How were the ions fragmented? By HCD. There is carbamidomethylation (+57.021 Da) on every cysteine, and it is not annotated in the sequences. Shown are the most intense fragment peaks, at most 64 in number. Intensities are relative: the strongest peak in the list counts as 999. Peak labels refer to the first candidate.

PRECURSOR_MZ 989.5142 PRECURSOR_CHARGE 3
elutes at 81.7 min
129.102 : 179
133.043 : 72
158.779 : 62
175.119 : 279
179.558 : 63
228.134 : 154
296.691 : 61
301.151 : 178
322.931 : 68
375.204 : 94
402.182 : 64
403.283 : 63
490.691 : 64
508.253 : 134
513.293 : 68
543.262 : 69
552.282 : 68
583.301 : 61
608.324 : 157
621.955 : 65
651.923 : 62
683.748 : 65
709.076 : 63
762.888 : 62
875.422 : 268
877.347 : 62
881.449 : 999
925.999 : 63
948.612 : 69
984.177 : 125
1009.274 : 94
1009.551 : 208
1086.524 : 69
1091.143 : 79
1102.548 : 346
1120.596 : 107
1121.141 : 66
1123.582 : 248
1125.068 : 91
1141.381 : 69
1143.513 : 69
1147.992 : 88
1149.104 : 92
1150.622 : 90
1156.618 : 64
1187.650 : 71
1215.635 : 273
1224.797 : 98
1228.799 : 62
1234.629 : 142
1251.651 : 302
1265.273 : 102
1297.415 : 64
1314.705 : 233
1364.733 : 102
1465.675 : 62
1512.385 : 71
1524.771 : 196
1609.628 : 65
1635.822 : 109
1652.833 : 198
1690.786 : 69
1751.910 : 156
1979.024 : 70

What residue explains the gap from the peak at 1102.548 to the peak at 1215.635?
Spacing 113.087 -> leucine or isoleucine (L/I), residue mass 113.084.

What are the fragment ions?
881.449: y7; 1102.548: b10; 1251.651: y10; 175.119: y1; 1215.635: b11; 875.422: b8; 1123.582: y9; 1314.705: b12; 1009.551: y8; 1652.833: y13; 1524.771: y12; 301.151: b3; 608.324: b11^2; 1751.910: y14; 228.134: LN internal; 1234.629: y10-NH3; 508.253: y4; 1635.822: y13-NH3; 1364.733: y11; 375.204: FLN internal; 133.043: immonium C(cam); 1187.650: a11; 1979.024: y16; 543.262: b10-NH3^2; 402.182: QCI internal; 762.888: y12^2

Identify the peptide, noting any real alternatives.
KGDLENAFLNLVQCIQNKPLYFADR
Confidence in the match: 0.99
Runners-up: -

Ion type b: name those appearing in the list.
b3, b8, b10, b11 and b12.

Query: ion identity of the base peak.
Ion y7 is the peak at m/z 881.449: the last 7 residues (PLYFADR), charge 1+.